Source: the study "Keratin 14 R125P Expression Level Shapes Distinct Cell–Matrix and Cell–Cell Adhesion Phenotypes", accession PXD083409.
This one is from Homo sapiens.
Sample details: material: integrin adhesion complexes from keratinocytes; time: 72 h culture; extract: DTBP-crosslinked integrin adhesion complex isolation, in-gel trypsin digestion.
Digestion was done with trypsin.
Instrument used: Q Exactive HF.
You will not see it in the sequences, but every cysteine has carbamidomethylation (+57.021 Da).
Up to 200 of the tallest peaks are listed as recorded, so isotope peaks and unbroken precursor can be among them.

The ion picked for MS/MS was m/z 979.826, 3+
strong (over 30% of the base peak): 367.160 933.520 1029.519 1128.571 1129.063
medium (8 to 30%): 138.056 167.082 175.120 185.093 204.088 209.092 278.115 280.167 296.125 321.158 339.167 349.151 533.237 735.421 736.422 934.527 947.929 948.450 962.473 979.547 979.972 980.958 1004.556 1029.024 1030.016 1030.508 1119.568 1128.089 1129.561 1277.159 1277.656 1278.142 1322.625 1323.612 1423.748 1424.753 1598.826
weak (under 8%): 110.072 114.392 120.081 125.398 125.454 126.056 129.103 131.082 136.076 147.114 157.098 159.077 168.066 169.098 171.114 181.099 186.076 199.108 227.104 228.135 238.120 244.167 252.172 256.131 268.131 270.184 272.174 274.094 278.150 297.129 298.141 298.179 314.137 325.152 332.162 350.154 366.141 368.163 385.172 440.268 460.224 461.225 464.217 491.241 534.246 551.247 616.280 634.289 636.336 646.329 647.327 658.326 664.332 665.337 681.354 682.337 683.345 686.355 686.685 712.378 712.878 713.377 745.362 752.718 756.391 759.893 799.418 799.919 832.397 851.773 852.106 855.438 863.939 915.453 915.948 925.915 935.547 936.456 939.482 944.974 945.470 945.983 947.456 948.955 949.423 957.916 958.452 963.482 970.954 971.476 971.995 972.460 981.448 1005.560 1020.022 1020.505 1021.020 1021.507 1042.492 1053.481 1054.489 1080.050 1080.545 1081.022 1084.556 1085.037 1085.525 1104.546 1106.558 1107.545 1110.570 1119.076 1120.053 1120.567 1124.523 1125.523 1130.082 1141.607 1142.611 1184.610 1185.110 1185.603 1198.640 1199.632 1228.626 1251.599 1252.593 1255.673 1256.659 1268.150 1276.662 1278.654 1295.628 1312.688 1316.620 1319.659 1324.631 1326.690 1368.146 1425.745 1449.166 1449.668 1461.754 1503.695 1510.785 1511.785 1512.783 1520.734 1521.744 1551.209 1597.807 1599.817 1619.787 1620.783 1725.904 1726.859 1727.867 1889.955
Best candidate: EPSAPSIPTPAYQ[Deamidated]SSPAGGHAPTPPTPAPR
Match confidence: high
Modifications: deamidation on Q13; Molecular formula: C130H197N35O43; Calculated mass: 2936.4305 Da; Explained intensity: 55%; Cleavages seen: 23 of 29; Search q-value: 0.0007
Peaks accounted for: 110.072 = immonium H; 131.082 = internal SA-CO; 136.076 = immonium Y; 157.098 = internal PS-CO; 159.077 = internal SA; 167.082 = internal PS-H2O; 169.098 = internal AP; 175.120 = y1; 185.093 = internal PS; 199.108 = a2; 209.092 = b2-H2O; 227.104 = b2; 238.120 = internal PSA-H2O; 256.131 = internal PSA; 272.174 = y2; 280.167 = internal PSI-H2O; 296.125 = b3-H2O; 297.129 = b3-H2O isotope; 298.179 = internal PSI; 314.137 = b3; 332.162 = internal PAY; 367.160 = b4-H2O; 368.163 = b4-H2O isotope; 385.172 = b4; 440.268 = y4; 464.217 = b5-H2O; 491.241 = internal PAGGHA; 551.247 = b6-H2O; 664.332 = b7-H2O; 665.337 = b7-H2O isotope; 682.337 = b7; 683.345 = b7 isotope; 712.378 = y15 2+; 712.878 = y15 2+ isotope; 713.377 = y15 2+ 2nd isotope; 735.421 = y7; 736.422 = y7 isotope; 799.418 = y17 2+; 799.919 = y17 2+ isotope; 855.438 = y18-NH3 2+; 863.939 = y18 2+; 933.520 = y9; 934.527 = y9 isotope; 936.456 = y19-H2O 2+; 945.470 = y19 2+; 958.452 = b20-H2O 2+; 971.995 = y20-H2O 2+; 972.460 = y20-NH3 2+; 1004.556 = y10; 1005.560 = y10 isotope; 1020.505 = y21-H2O 2+; 1021.020 = y21-NH3 2+; 1029.519 = y21 2+; 1030.016 = y21 2+ isotope; 1042.492 = b22-H2O 2+; 1080.050 = y22 2+; 1080.545 = y22 2+ isotope; 1119.568 = y23-H2O 2+; 1120.053 = y23-NH3 2+; 1128.571 = y23 2+; 1141.607 = y11; 1142.611 = y11 isotope; 1185.110 = y24 2+; 1185.603 = y24 2+ isotope; 1198.640 = y12; 1228.626 = y25 2+; 1255.673 = y13; 1268.150 = y26-H2O 2+; 1277.159 = y26 2+; 1277.656 = y26 2+ isotope; 1312.688 = y27 2+; 1322.625 = b13-H2O; 1323.612 = b13-NH3; 1326.690 = y14; 1423.748 = y15; 1424.753 = y15 isotope; 1425.745 = y15 2nd isotope; 1510.785 = y16; 1511.785 = y16 isotope; 1512.783 = y16 2nd isotope; 1597.807 = y17; 1726.859 = y18; 1727.867 = y18 isotope; 1889.955 = y19